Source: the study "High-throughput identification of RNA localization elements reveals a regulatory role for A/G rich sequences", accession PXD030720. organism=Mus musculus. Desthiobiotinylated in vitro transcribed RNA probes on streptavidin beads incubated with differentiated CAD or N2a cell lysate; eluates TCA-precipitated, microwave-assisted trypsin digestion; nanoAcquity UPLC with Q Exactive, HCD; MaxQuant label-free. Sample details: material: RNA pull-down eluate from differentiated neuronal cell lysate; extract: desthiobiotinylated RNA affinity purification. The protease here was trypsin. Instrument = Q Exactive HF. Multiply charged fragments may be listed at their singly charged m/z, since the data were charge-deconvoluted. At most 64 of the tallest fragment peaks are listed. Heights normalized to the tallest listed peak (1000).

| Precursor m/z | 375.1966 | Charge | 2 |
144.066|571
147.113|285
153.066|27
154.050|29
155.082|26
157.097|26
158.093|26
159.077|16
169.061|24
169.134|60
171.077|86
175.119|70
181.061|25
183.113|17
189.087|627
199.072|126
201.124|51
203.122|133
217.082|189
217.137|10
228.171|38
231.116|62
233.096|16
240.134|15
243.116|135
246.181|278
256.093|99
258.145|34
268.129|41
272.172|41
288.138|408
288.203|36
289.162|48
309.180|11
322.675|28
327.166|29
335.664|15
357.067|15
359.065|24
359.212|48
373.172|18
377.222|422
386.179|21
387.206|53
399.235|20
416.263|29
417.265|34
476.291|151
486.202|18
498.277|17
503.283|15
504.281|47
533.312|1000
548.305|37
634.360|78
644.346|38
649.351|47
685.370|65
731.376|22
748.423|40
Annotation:
147.11	y1
246.18	y2
377.22	y3
476.29	y4
533.31	y5
634.36	y6
217.08	b2
373.17	b4
228.17	y2-H2O
359.21	y3-H2O
199.07	b2-H2O
256.09	b3-H2O
486.20	b5-H2O
189.09	a2
157.10	internal GV
159.08	internal TG
203.12	internal VM-CO
231.12	internal VM
240.13	internal TGV-H2O
258.15	internal TGV
288.14	internal GVM
387.21	internal GVMV
Peptide candidates:
#1 DTGVMVK - 0.99
Monoisotopic mass: 748.3789 Da
Share of listed intensity explained: 69%
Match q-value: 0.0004
Protein: Polyribonucleotide nucleotidyltransferase 1, mitochondrial (Pnpt1, Q8K1R3)
Order not fixed by the main ion series: none